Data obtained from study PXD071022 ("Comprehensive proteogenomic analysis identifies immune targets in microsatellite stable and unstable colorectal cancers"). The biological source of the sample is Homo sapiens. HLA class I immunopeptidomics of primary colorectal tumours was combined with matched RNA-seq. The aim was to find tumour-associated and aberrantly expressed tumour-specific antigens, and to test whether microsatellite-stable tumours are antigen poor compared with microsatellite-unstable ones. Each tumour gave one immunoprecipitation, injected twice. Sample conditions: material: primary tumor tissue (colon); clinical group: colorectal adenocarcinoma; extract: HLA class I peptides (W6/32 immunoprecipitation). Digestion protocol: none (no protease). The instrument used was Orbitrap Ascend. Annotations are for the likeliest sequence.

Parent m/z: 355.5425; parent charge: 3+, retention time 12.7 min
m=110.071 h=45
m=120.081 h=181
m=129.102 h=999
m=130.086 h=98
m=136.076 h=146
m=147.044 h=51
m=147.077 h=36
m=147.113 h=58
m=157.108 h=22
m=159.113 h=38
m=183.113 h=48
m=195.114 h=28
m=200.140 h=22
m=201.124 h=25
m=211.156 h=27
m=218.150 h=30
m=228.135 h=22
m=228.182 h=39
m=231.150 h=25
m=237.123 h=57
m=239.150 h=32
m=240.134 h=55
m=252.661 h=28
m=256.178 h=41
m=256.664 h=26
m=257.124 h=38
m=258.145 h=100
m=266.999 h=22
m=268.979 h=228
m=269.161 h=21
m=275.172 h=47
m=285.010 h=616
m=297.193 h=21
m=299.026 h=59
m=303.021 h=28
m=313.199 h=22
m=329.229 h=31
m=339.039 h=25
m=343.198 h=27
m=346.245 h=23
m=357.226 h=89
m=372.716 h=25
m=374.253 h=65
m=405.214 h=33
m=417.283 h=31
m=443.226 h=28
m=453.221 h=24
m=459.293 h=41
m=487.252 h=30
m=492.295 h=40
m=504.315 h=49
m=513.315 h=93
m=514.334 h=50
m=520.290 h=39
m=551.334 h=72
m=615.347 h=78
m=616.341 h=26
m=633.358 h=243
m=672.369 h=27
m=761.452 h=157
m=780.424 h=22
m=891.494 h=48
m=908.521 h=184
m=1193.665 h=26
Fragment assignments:
- 147.113: y1
- 275.172: y2
- 504.315: y4
- 252.661: y4²⁺
- 633.358: y5
- 761.452: y6
- 908.521: y7
- 130.086: y1-NH3
- 258.145: y2-NH3
- 615.347: y5-H2O
- 372.716: y6-NH3²⁺
- 891.494: y7-NH3
- 129.102: a2
- 405.214: int FKE
- 487.252: int ETKQ
- 120.081: imm(F)
Best match: GVFKETKQK
Confidence in the match: 99%
Modified residues: none | Calculated mass: 1063.6026 Da | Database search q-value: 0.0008 | Organism: Homo sapiens